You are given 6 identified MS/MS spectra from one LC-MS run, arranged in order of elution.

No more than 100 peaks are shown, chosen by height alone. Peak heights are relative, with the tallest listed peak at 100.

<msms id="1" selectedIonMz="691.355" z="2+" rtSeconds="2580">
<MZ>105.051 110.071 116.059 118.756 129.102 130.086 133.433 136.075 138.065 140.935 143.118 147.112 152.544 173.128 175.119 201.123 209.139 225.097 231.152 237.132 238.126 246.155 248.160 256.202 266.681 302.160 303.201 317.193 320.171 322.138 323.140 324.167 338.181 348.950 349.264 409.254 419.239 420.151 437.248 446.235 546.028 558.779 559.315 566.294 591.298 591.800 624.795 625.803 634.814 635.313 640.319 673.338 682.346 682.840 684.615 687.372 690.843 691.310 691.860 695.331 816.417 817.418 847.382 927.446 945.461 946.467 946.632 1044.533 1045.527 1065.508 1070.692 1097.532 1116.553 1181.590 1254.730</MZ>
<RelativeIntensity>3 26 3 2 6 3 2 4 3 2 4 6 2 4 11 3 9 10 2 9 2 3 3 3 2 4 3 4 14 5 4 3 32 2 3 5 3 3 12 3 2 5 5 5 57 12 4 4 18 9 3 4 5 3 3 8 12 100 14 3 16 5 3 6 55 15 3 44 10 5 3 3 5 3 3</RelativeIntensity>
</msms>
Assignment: LSHVEEQLEAAR - confident, 99%
Formula: C58H96N18O21; Theoretical neutral mass: 1380.6997 Da
Fragment annotation: H immonium = 110.071 | a2 = 173.128 | y1 = 175.119 | b2 = 201.123 | int(HV-CO) = 209.139 | int(SH) = 225.097 | int(HV) = 237.132 | y2 = 246.155 | y3 = 317.193 | b3-H2O = 320.171 | int(SHV) = 324.167 | b3 = 338.181 | a4 = 409.254 | b4-H2O = 419.239 | b4 = 437.248 | y4 = 446.235 | y5 = 559.315 | b5 = 566.294 | y10++ = 591.298 | y10++ M+1 = 591.800 | y11-H2O++ = 625.803 | y11++ = 634.814 | y11++ M+1 = 635.313 | precursor-H2O++ = 682.346 | y6 = 687.372 | b6 = 695.331 | y7 = 816.417 | y7 M+1 = 817.418 | y8-H2O = 927.446 | y8 = 945.461 | y8 M+1 = 946.467 | y9 = 1044.533 | y9 M+1 = 1045.527 | b9 = 1065.508 | y10 = 1181.590

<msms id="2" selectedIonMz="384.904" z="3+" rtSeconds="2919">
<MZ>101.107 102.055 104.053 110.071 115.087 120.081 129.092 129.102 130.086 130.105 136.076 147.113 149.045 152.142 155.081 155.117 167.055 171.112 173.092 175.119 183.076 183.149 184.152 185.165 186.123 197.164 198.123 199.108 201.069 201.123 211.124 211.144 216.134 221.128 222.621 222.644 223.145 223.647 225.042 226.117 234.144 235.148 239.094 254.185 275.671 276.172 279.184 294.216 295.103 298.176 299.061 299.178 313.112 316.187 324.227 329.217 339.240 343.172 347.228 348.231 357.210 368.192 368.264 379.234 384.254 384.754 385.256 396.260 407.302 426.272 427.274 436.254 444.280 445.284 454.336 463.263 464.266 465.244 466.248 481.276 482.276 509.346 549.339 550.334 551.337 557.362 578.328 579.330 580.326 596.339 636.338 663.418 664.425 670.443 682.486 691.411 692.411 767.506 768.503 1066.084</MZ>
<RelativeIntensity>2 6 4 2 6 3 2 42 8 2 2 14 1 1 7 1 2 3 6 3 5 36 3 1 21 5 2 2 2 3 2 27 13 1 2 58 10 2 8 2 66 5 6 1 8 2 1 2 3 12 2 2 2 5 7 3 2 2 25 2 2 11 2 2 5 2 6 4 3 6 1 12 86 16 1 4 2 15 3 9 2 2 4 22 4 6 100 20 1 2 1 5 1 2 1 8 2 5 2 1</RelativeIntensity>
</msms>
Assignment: EAGKPLLPLSK - confident, 99%
Formula: C53H93N13O15; Theoretical neutral mass: 1151.6914 Da
Fragment annotation: K immonium = 101.107 | a1 = 102.055 | y1-H2O = 129.102 | y1-NH3 = 130.086 | y1-H2O M+1 = 130.105 | y1 = 147.113 | a2 = 173.092 | b2-H2O = 183.076 | int(PL-CO) = 183.149 | int(PL-CO) M+1 = 184.152 | int(GK) = 186.123 | int(LS) = 201.123 | int(PL) = 211.144 | y2-H2O = 216.134 | y4++ = 222.644 | y4++ M+1 = 223.145 | y4++ M+2 = 223.647 | y2 = 234.144 | y2 M+1 = 235.148 | y5++ = 279.184 | int(PLS) = 298.176 | int(PLS) M+1 = 299.178 | int(PLL) = 324.227 | y3-H2O = 329.217 | int(KPL) = 339.240 | y3 = 347.228 | y3 M+1 = 348.231 | b4-H2O = 368.192 | int(GKPL) = 396.260 | y4-H2O = 426.272 | y4-H2O M+1 = 427.274 | y4 = 444.280 | y4 M+1 = 445.284 | b5-H2O = 465.244 | b5-H2O M+1 = 466.248 | y5 = 557.362 | b6-H2O = 578.328 | b6-H2O M+1 = 579.330 | b6 = 596.339 | y6 = 670.443 | b7-H2O = 691.411 | b7-H2O M+1 = 692.411 | y7 = 767.506 | y7 M+1 = 768.503

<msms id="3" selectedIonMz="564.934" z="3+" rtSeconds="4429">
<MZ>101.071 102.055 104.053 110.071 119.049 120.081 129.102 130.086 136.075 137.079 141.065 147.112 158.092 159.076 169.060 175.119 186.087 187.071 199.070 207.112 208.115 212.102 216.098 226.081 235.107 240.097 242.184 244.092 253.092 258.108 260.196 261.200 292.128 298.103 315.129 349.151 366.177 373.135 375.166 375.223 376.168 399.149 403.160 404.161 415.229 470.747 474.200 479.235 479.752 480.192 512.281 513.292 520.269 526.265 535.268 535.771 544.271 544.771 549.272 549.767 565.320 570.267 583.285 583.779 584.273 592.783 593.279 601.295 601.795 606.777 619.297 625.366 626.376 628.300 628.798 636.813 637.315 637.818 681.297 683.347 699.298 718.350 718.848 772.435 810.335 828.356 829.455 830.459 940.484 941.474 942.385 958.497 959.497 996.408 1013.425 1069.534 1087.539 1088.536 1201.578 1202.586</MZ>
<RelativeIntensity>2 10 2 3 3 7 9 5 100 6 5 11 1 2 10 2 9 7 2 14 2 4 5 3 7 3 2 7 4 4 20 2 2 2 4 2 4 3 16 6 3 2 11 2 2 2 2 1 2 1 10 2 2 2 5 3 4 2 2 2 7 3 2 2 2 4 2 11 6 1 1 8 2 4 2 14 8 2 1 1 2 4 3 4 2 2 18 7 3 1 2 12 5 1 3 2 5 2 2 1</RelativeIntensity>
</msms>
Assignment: EGAYANEEGFLHDLK - confident, 99%
Formula: C75H109N19O26; Theoretical neutral mass: 1691.7791 Da
Fragment annotation: a1 = 102.055 | H immonium = 110.071 | F immonium = 120.081 | y1-H2O = 129.102 | y1-NH3 = 130.086 | Y immonium = 136.075 | Y immonium M+1 = 137.079 | y1 = 147.112 | int(AN-CO) = 158.092 | a2 = 159.076 | b2-H2O = 169.060 | int(AN) = 186.087 | b2 = 187.071 | int(AY-CO) = 207.112 | int(AY-CO) M+1 = 208.115 | int(NE-CO) = 216.098 | int(NE-H2O) = 226.081 | int(AY) = 235.107 | b3-H2O = 240.097 | y2-H2O = 242.184 | int(NE) = 244.092 | int(HD) = 253.092 | b3 = 258.108 | y2 = 260.196 | y2 M+1 = 261.200 | int(GAY) = 292.128 | int(ANE) = 315.129 | int(YAN) = 349.151 | int(LHD) = 366.177 | int(NEE) = 373.135 | y3 = 375.223 | b4-H2O = 403.160 | b4-H2O M+1 = 404.161 | y7++ = 415.229 | y8-H2O++ = 470.747 | b5-H2O = 474.200 | y12+++ = 479.235 | y8++ = 479.752 | y4 = 512.281 | y9-H2O++ = 535.268 | y9-H2O++ M+1 = 535.771 | y9++ = 544.271 | y9++ M+1 = 544.771 | y10-NH3++ = 592.783 | y10++ = 601.295 | y10++ M+1 = 601.795 | y5 = 625.366 | y11-NH3++ = 628.300 | y11-NH3++ M+1 = 628.798 | y11++ = 636.813 | y11++ M+1 = 637.315 | y11++ M+2 = 637.818 | y12++ = 718.350 | y12++ M+1 = 718.848 | y6 = 772.435 | y7 = 829.455 | y7 M+1 = 830.459 | y8-H2O = 940.484 | y8-NH3 = 941.474 | y8 = 958.497 | y8 M+1 = 959.497 | y9-H2O = 1069.534 | y9 = 1087.539 | y9 M+1 = 1088.536 | y10 = 1201.578 | y10 M+1 = 1202.586

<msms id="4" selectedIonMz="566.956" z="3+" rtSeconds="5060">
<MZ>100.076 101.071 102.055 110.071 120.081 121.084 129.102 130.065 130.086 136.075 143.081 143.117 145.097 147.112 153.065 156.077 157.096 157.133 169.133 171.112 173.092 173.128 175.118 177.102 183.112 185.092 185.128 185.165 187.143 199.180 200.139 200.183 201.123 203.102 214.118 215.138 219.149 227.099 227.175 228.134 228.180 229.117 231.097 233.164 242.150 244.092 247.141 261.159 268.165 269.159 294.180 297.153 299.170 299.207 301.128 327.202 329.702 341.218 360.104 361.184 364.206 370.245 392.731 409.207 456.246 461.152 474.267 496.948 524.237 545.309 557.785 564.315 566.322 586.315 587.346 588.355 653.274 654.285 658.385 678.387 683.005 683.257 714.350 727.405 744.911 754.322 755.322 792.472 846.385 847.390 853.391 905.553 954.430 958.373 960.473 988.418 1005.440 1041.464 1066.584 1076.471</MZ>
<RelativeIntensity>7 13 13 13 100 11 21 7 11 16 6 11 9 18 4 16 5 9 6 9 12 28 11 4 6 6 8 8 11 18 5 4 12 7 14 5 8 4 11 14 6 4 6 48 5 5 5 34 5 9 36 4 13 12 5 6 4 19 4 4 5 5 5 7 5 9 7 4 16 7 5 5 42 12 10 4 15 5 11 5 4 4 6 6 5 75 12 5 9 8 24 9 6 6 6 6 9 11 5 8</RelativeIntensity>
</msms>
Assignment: IFVGGLASTVTEDDFK - confident, 99%
Formula: C77H119N17O26; Theoretical neutral mass: 1697.8512 Da
Fragment annotation: E immonium = 102.055 | F immonium = 120.081 | F immonium M+1 = 121.084 | y1-H2O = 129.102 | y1-NH3 = 130.086 | int(GL-CO) = 143.117 | y1 = 147.112 | int(VG) = 157.096 | int(LA-CO) = 157.133 | int(GL) = 171.112 | int(TV-CO) = 173.128 | int(TV-H2O) = 183.112 | int(LA) = 185.128 | int(TV) = 201.123 | int(TE-CO) = 203.102 | int(VGG) = 214.118 | int(FV-CO) = 219.149 | int(GGL) = 228.134 | int(TE) = 231.097 | a2 = 233.164 | int(GLA) = 242.150 | int(FV) = 247.141 | b2 = 261.159 | y2 = 294.180 | int(GGLA) = 299.170 | int(VGGL) = 327.202 | int(EDD) = 360.104 | int(FVGG) = 361.184 | y3 = 409.207 | int(TEDD) = 461.152 | b5 = 474.267 | y4 = 524.237 | b6 = 587.346 | y5 = 653.274 | b7 = 658.385 | b8-H2O = 727.405 | y6 = 754.322 | y6 M+1 = 755.322 | y7 = 853.391 | y8 = 954.430 | y9 = 1041.464

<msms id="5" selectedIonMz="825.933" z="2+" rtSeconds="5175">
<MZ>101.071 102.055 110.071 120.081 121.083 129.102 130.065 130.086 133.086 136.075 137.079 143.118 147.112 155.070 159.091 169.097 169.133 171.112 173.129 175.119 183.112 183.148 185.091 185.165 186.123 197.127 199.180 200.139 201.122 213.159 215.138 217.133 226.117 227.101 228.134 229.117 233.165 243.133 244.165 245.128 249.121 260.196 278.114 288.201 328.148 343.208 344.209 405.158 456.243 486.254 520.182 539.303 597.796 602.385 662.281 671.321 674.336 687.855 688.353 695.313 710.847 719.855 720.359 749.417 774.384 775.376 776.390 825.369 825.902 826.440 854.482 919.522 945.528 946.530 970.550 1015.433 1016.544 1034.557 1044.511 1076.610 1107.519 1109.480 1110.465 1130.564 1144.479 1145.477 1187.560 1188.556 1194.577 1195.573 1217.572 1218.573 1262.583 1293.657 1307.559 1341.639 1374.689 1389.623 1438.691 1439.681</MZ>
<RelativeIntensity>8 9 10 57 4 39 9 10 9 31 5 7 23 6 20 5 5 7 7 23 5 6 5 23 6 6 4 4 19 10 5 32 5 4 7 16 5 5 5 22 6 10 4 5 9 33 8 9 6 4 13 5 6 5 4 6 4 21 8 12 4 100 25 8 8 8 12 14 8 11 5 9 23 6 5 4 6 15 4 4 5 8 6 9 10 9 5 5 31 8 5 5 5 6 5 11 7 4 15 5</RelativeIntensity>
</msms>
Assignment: VLPFC(cam)DGIM(ox)TQLLK - confident, 99%
Formula: C74H123N17O21S2; Theoretical neutral mass: 1649.8521 Da
Fragment annotation: Q immonium = 101.071 | F immonium = 120.081 | F immonium M+1 = 121.083 | y1-H2O = 129.102 | y1-NH3 = 130.086 | y1 = 147.112 | a2 = 185.165 | b2 = 213.159 | y2 = 260.196 | int(PFC(cam)) = 405.158 | int(PFC(cam)D) = 520.182 | y10++ = 597.796 | y5 = 602.385 | y11++ = 671.321 | y12-CH4SO++ = 687.855 | y12-CH4SO++ M+1 = 688.353 | y12-H2O++ = 710.847 | y12++ = 719.855 | y12++ M+1 = 720.359 | y6 = 749.417 | y13++ = 776.390 | y8 = 919.522 | y9-CH4SO = 970.550 | y9-H2O = 1016.544 | y9 = 1034.557 | y10 = 1194.577 | y10 M+1 = 1195.573 | y11 = 1341.639 | y12 = 1438.691

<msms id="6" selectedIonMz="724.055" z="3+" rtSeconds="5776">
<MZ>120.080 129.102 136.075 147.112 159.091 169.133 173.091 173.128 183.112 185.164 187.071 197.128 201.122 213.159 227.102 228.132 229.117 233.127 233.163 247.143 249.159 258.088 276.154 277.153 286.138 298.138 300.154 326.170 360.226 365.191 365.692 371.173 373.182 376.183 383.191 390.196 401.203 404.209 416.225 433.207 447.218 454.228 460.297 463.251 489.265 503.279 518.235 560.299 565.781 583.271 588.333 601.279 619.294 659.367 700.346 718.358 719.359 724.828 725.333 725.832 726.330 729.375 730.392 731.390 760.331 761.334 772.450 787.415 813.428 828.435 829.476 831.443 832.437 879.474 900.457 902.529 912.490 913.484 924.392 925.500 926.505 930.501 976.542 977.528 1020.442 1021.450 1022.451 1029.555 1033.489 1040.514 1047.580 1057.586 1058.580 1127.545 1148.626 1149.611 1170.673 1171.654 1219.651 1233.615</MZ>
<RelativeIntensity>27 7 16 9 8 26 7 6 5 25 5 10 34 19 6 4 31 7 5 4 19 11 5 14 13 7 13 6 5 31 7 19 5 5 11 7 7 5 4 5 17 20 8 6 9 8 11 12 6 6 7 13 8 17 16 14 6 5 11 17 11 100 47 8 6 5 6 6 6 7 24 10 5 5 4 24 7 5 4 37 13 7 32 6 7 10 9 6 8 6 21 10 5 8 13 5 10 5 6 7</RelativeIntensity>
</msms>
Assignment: VLPC(cam)IFTVLSDPVPEVQEK - confident, 99%
Formula: C99H160N22O30S; Theoretical neutral mass: 2169.1391 Da
Fragment annotation: F immonium = 120.080 | y1-H2O = 129.102 | y1 = 147.112 | a2 = 185.164 | b2 = 213.159 | y2 = 276.154 | int(VPE) = 326.170 | y6++ = 365.191 | y6++ M+1 = 365.692 | int(LPC(cam)) = 371.173 | y3 = 404.209 | int(PEVQ) = 454.228 | y8++ = 463.251 | y4 = 503.279 | int(PEVQE) = 583.271 | int(PC(cam)IFTV) = 718.358 | int(PC(cam)IFTV) M+1 = 719.359 | y6 = 729.375 | b6 = 730.392 | b6 M+1 = 731.390 | b7-H2O = 813.428 | y7 = 828.435 | b7 = 831.443 | b8-H2O = 912.490 | y8 = 925.500 | y8 M+1 = 926.505 | b8 = 930.501 | y9 = 1040.514 | y10 = 1127.545

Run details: Sample species: Marchantia polymorpha. Conditions of this sample: run type: fraction series; material: thallus with rhizoids; pooled conditions: Tak-1, Tak-2, Mpfer-1, Mpmri-1; extract: strong cation exchange fractionation; fraction: SCX fraction 8. The digest was prepared with trypsin. Instrument: Q Exactive Plus, HCD.